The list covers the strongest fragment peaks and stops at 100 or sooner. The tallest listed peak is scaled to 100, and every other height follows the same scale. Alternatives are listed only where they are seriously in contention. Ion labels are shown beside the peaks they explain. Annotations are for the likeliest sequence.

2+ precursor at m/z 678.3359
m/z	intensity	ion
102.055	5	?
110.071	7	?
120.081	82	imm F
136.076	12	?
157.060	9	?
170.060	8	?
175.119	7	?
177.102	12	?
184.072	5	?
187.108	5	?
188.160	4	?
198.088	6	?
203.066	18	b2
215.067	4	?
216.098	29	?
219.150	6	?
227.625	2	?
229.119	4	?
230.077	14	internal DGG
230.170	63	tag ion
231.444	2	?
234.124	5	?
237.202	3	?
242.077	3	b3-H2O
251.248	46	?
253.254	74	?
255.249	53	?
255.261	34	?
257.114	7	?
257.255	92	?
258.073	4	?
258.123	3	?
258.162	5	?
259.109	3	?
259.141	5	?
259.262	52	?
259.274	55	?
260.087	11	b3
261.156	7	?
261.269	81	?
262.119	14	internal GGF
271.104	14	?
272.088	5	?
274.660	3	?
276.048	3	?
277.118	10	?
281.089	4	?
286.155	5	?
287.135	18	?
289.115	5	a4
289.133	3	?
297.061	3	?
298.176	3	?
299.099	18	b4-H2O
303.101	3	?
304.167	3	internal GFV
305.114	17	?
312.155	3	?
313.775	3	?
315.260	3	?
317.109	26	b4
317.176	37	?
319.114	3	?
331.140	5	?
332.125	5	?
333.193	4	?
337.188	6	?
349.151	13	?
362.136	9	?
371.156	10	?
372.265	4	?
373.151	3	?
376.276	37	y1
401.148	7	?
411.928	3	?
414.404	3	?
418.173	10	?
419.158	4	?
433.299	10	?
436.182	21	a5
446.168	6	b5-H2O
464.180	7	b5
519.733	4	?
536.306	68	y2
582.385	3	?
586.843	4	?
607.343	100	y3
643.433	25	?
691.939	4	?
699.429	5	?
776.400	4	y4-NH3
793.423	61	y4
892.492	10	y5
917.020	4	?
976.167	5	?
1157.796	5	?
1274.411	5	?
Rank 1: SDGGFVWAC[+57.0215]K[+229.1629] (0.99)
Modifications: carbamidomethylation on C9 and a TMT 6/10/11-plex tag on K10; Formula: C58[13C]4H91N14[15N]O17S; Calculated monoisotopic mass: 1354.6543 Da; Error: +2.2 ppm; Share of listed intensity explained: 38%; Backbone bonds with an ion: 8 of 9; Precursor neutral mass: 1354.657 Da; Order taken from the database: S1-D2

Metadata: The sample under study is from Mytilus galloprovincialis. Mediterranean mussels were challenged with waterborne Vibrio splendidus for 24 hours and hemolymph proteomes were compared with unchallenged controls. Hemocytes and serum were analysed separately, each as a TMT 10-plex of 5 control and 5 infected pools, fractionated into 8 high-pH fractions. The protein sample was treated with trypsin for digestion. Acquired on LTQ Orbitrap Elite.